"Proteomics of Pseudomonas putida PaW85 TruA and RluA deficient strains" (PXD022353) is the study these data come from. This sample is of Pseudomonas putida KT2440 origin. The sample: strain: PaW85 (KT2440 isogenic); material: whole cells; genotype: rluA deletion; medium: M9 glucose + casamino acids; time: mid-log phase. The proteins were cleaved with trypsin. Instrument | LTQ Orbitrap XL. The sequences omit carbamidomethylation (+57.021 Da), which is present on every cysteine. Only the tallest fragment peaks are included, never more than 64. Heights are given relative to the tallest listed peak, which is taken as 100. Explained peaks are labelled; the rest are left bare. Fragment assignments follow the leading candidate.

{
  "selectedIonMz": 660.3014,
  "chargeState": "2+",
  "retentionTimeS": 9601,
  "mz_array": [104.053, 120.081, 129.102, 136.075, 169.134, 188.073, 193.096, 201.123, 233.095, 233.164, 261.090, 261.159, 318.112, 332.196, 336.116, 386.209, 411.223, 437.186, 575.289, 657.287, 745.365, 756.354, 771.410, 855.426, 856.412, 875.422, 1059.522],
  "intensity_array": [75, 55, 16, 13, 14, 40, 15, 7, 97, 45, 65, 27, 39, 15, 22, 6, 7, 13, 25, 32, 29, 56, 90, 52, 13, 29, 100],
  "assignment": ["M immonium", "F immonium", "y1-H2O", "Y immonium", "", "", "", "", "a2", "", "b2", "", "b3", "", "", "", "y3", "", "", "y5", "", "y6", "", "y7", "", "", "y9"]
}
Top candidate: MEGFVVMDYTK
Certainty: high
Formula: C59H90N12O18S2 | Precursor mass error: -4.2 ppm | Share of listed intensity explained: 61% | Bonds covered: 6 of 10 | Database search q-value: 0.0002 | Taxon: Pseudomonas putida | Residues the ladder does not order: M1-E2, M7-D8, Y9-K11